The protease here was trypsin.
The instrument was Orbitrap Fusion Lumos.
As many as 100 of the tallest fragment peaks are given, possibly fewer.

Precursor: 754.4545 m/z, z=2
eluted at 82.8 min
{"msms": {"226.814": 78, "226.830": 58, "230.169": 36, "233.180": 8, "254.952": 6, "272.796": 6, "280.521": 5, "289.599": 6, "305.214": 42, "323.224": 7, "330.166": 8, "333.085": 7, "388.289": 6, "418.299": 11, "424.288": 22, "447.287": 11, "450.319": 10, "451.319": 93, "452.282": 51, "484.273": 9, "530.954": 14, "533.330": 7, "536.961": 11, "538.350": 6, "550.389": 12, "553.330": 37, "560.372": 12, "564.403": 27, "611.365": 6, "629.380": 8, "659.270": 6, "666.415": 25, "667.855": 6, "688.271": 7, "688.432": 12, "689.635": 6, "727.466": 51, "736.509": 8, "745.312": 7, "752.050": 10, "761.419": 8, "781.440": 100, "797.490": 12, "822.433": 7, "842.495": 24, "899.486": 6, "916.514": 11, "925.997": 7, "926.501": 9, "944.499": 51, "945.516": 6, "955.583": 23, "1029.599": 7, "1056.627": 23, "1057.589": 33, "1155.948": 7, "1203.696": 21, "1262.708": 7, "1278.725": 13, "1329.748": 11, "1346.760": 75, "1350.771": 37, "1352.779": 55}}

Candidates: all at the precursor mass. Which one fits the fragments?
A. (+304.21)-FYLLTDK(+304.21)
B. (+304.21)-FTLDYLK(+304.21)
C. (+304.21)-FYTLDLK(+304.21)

Choice B, (+304.21)-FTLDYLK(+304.21).

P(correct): 0.99
Ion assignments:
whole tag	305.214
int TLD	330.166
a_1	424.288
y_1	451.319
b_1	452.282
b_2	553.330
y_2	564.403
b_3	666.415
y_3	727.466
b_4	781.440
y_4	842.495
a_5	916.514
b_5-H2O	926.501
b_5	944.499
y_5	955.583
a_6	1029.599
y_6	1056.627
b_6	1057.589